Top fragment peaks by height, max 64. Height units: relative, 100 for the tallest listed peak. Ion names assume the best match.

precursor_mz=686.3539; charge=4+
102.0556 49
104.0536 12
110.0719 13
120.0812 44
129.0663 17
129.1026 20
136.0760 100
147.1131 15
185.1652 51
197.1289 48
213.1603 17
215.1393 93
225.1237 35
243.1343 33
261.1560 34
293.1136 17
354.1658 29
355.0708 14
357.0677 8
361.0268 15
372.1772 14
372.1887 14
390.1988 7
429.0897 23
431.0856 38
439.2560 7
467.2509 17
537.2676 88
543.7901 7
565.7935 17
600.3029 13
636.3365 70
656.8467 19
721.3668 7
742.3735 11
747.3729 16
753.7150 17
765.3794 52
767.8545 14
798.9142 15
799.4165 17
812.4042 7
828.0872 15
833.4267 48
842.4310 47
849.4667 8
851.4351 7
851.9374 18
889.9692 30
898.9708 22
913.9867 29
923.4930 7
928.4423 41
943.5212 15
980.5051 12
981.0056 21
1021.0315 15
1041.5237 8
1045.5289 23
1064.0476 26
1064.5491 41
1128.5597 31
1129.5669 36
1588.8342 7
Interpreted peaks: y1 at 147.1131, y2 at 261.1560, y3 at 390.1988, y4 at 537.2676, y5 at 636.3365, y6 at 765.3794, y7 at 928.4423, y8 at 1041.5237, y9 at 1128.5597, y13 at 1588.8342, y18^2 at 1064.0476, y19^2 at 1129.5669, b2 at 243.1343, b3 at 372.1772, b15^2 at 851.4351, b21^3 at 828.0872, y1-H2O at 129.1026, y3-H2O at 372.1887, y6-H2O at 747.3729, b2-H2O at 225.1237, b3-H2O at 354.1658, b4-H2O at 467.2509, b13-H2O^2 at 742.3735, b14-H2O^2 at 798.9142, b15-H2O^2 at 842.4310, b16-H2O^2 at 898.9708, b17-H2O^2 at 980.5051, b17-NH3^2 at 981.0056, a1 at 102.0556, a2 at 215.1393, int. YE at 293.1136, imm(M) at 104.0536, imm(H) at 110.0719, imm(F) at 120.0812, imm(Y) at 136.0760, b14-H2O^2 13C at 799.4165, y18^2 13C at 1064.5491
Assignment: EIEIMSSLNHPHIISIYEVFENK, firm, 99%
Modifications: none
Calculated mass: 2741.3735 Da
Explained intensity: 68%
Bonds covered: 14 of 22
Protein: NUAK family SNF1-like kinase 1 (NUAK1, O60285)
Protein's organism: Homo sapiens
Precursor neutral mass: 2741.386 Da

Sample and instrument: Sample organism: Homo sapiens. Recorded for this sample: strain: U2OS; material: cells; method: Q Exactive HF; fraction: F5. Digested with trypsin. Fragmented using HCD.